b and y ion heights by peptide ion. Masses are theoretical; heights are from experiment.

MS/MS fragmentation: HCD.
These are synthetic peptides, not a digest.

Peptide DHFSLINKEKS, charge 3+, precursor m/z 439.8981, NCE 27
106.050 | 278 = y1+; 234.145 | 141 = y2+; 246.145 | 44 = y4++; 253.093 | 930 = b2+; 303.166 | 166 = y5++; 359.708 | 154 = y6++; 363.187 | 188 = y3+; 400.162 | 302 = b3+; 416.250 | 97 = y7++; 459.766 | 198 = y8++;
487.194 | 551 = b4+; 491.282 | 283 = y4+; 533.301 | 644 = y9++; 542.775 | 70 = b9++; 600.278 | 786 = b5+; 605.325 | 999 = y5+; 606.822 | 205 = b10++; 713.362 | 156 = b6+; 718.409 | 166 = y6+; 827.405 | 50 = b7+;
831.493 | 52 = y7+; 918.525 | 32 = y8+

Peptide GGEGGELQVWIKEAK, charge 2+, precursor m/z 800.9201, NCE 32
115.050 | 146 = b2+; 147.113 | 223 = y1+; 218.150 | 431 = y2+; 244.093 | 377 = b3+; 301.114 | 152 = b4+; 347.193 | 326 = y3+; 358.136 | 62 = b5+; 475.287 | 854 = y4+; 487.178 | 173 = b6+; 557.835 | 73 = y9++;
588.372 | 455 = y5+; 600.262 | 179 = b7+; 622.356 | 59 = y10++; 650.867 | 119 = y11++; 679.377 | 331 = y12++; 728.321 | 125 = b8+; 743.899 | 112 = y13++; 772.409 | 70 = y14++; 774.451 | 999 = y6+; 827.389 | 174 = b9+;
873.519 | 673 = y7+; 1001.578 | 577 = y8+; 1013.469 | 107 = b10+; 1114.662 | 520 = y9+; 1126.553 | 99 = b11+; 1243.704 | 127 = y10+; 1300.726 | 109 = y11+; 1357.747 | 174 = y12+; 1383.690 | 94 = b13+; 1454.727 | 56 = b14+

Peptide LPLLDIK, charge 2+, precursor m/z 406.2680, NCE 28
147.113 | 123 = y1+; 211.144 | 165 = b2+; 260.197 | 579 = y2+; 324.228 | 60 = b3+; 349.726 | 999 = y6++; 375.224 | 47 = y3+; 437.312 | 12 = b4+; 488.308 | 146 = y4+; 552.339 | 198 = b5+; 601.392 | 307 = y5+;
698.445 | 548 = y6+

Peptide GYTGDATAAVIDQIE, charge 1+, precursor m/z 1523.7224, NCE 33
148.060 | 147 = y1+; 322.140 | 329 = b3+; 494.188 | 513 = b5+; 565.225 | 504 = b6+; 666.273 | 346 = b7+; 737.310 | 621 = b8+; 808.347 | 999 = b9+; 907.416 | 247 = b10+

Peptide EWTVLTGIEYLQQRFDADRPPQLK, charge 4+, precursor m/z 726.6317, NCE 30
147.113 | 107 = y1+; 260.197 | 39 = y2+; 316.129 | 174 = b2+; 369.735 | 68 = y6++; 417.177 | 76 = b3+; 462.767 | 43 = y8++; 582.361 | 42 = y5+; 625.667 | 37 = y15+++; 668.681 | 171 = y16+++; 706.376 | 199 = y17+++;
725.383 | 513 = y18+++; 735.894 | 52 = y12++; 759.066 | 999 = y19+++; 796.760 | 694 = y20+++; 799.924 | 114 = y13++; 829.783 | 98 = y21+++; 856.466 | 82 = y14++; 863.466 | 144 = y22+++; 937.997 | 368 = y15++; 1002.518 | 547 = y16++;
1059.061 | 85 = y17++; 1087.571 | 373 = y18++; 1138.095 | 340 = y19++; 1194.637 | 145 = y20++

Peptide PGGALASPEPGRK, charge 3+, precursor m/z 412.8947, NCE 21
147.113 | 13 = y1+; 155.081 | 42 = b2+; 212.103 | 23 = b3+; 229.148 | 303 = y4++; 283.140 | 115 = b4+; 293.669 | 10 = y5++; 342.195 | 999 = y6++; 360.235 | 10 = y3+; 385.711 | 205 = y7++; 396.224 | 170 = b5+;
421.230 | 65 = y8++; 457.288 | 917 = y4+; 467.261 | 427 = b6+; 477.772 | 55 = y9++; 513.291 | 25 = y10++; 541.801 | 126 = y11++; 545.786 | 16 = b12++; 554.293 | 342 = b7+; 570.312 | 396 = y12++; 586.331 | 91 = y5+;
683.383 | 366 = y6+; 770.416 | 49 = y7+; 780.389 | 65 = b9+; 841.453 | 17 = y8+

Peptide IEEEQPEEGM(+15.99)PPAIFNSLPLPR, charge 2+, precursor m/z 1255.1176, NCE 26
175.119 | 14 = y1+; 243.134 | 61 = b2+; 272.172 | 173 = y2+; 372.177 | 63 = b3+; 385.256 | 13 = y3+; 482.309 | 370 = y4+; 501.219 | 66 = b4+; 595.393 | 52 = y5+; 629.278 | 193 = b5+; 661.385 | 72 = y12++;
682.425 | 61 = y6+; 726.330 | 23 = b6+; 734.903 | 4 = y13++; 796.468 | 88 = y7+; 827.935 | 5 = y15++; 855.373 | 40 = b7+; 940.982 | 608 = y17++; 943.536 | 186 = y8+; 984.416 | 78 = b8+; 1005.012 | 57 = y18++;
1041.437 | 61 = b9+; 1056.620 | 76 = y9+; 1069.533 | 15 = y19++; 1127.657 | 12 = y10+; 1134.054 | 19 = y20++; 1188.473 | 289 = b10+; 1224.710 | 81 = y11+; 1321.763 | 999 = y12+; 1453.615 | 12 = b13+; 1468.798 | 46 = y13+;
1525.820 | 148 = y14+; 1566.699 | 18 = b14+; 1654.862 | 44 = y15+; 1713.768 | 4 = b15+; 1783.905 | 11 = y16+; 1880.958 | 143 = y17+

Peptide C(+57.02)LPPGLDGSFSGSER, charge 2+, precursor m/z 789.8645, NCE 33
175.119 | 60 = y1+; 274.122 | 68 = b2+; 371.175 | 26 = b3+; 535.247 | 17 = y5+; 604.781 | 251 = y12++; 638.333 | 7 = b6+; 653.307 | 999 = y13++; 682.315 | 22 = y6+; 769.348 | 8 = y7+; 826.369 | 138 = y8+;
941.396 | 75 = y9+; 1054.480 | 18 = y10+; 1111.501 | 78 = y11+; 1208.554 | 141 = y12+; 1305.607 | 136 = y13+

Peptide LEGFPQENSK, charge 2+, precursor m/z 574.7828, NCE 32
147.113 | 59 = y1+; 234.145 | 23 = y2+; 243.134 | 513 = b2+; 300.155 | 369 = b3+; 348.188 | 89 = y3+; 351.674 | 203 = y6++; 425.209 | 17 = y7++; 447.224 | 21 = b4+; 477.230 | 106 = y4+; 518.241 | 2 = y9++;
605.289 | 48 = y5+; 702.342 | 999 = y6+; 801.378 | 2 = b7+; 849.410 | 51 = y7+; 906.432 | 375 = y8+; 1035.474 | 70 = y9+